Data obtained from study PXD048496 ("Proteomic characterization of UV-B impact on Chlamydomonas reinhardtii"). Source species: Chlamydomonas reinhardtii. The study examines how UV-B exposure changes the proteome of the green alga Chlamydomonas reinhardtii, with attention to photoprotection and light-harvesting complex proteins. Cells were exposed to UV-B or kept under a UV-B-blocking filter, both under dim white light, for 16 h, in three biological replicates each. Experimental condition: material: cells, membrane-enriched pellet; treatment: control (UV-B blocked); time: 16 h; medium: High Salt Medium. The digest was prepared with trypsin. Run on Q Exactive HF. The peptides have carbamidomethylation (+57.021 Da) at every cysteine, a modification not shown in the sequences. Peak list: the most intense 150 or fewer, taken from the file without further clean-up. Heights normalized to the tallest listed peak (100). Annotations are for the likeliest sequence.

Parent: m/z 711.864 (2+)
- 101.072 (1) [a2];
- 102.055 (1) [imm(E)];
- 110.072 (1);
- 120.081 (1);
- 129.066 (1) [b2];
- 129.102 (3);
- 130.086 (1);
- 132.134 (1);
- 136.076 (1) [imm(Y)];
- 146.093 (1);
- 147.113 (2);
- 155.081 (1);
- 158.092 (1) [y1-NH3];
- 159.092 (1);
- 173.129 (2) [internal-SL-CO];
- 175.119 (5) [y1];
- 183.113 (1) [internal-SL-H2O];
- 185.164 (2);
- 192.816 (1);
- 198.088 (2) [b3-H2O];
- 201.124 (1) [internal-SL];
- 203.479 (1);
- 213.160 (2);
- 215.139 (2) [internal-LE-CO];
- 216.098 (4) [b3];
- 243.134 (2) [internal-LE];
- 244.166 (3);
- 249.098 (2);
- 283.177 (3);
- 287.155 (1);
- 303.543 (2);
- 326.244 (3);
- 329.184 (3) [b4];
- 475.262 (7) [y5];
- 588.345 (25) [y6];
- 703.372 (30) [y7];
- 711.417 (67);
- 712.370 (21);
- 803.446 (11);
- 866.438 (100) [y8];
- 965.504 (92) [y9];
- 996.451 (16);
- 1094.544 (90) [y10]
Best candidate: AGSLEVYDLGAATR (prob. 0.99)
Modifications: none; Calculated mass: 1421.7151 Da; Explained intensity: 72%; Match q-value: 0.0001; From protein: Small-subunit processome Utp12 domain-containing protein (CHLRE_10g438700v5, A0A2K3DAC8)